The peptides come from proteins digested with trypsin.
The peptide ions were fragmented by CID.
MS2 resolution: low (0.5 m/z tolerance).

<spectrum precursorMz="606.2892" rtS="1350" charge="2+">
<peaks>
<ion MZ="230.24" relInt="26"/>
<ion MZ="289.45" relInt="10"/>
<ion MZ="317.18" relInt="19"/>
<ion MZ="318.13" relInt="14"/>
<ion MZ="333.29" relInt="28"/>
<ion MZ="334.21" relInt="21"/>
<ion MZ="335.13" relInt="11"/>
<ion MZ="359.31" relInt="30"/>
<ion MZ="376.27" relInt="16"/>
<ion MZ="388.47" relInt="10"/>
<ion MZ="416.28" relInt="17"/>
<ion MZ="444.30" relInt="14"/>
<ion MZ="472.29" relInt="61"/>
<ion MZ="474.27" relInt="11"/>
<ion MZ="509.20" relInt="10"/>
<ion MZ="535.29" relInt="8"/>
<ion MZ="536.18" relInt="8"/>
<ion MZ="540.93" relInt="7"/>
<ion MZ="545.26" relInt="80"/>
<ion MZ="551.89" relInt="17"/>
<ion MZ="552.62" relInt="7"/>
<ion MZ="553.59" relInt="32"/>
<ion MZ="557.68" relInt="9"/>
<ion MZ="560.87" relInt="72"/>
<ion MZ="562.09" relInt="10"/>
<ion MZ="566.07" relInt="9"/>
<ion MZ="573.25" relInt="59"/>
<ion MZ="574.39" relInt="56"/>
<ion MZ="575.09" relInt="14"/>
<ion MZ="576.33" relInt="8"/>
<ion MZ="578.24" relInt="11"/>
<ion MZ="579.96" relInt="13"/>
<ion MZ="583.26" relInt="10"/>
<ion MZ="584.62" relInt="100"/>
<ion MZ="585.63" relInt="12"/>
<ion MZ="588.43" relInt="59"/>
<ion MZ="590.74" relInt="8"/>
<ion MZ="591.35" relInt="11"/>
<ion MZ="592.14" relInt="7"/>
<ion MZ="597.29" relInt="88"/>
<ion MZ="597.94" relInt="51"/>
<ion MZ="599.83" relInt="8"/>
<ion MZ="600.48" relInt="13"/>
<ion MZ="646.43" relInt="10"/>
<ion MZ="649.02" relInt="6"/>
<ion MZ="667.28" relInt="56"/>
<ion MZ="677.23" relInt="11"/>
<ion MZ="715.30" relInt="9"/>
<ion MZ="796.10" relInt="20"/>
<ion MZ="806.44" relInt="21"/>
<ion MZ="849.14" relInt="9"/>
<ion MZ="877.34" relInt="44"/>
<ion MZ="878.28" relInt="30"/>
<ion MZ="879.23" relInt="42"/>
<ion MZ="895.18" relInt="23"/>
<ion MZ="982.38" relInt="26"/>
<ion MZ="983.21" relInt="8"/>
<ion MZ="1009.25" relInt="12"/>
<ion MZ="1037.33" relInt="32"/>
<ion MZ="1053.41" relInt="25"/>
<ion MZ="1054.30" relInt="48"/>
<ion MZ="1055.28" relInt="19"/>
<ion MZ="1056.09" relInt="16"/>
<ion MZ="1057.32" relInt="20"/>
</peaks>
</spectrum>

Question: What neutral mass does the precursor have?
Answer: Result 1210.564 Da; calc: (m/z − 1.00728) × 2.

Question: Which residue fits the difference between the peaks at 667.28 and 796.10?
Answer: Difference 128.82, in line with glutamate (E) (residue mass 129.04).

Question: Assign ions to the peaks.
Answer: 566.07 [y4], 667.28 [y5], 796.10 [y6], 895.18 [y7], 317.18 [b1], 416.28 [b2], 545.26 [b3], 646.43 [b4], 806.44 [b5], 877.34 [b6], 1037.33 [b7], 649.02 [y5-18], 597.29 [precursor-18^2], 878.28 [b6 13C]

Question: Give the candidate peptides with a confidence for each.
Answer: [+229.1629]-SVETC[+57.0215]AC[+57.0215]R, probability 0.99

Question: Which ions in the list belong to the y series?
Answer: y4, y5, y6 and y7.

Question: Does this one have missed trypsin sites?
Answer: Missed sites: 0.

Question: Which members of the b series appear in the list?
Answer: b1, b2, b3, b4, b5, b6 and b7.

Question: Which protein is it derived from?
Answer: Growth/differentiation factor 10 (Gdf10, P97737), residues 469 to 476.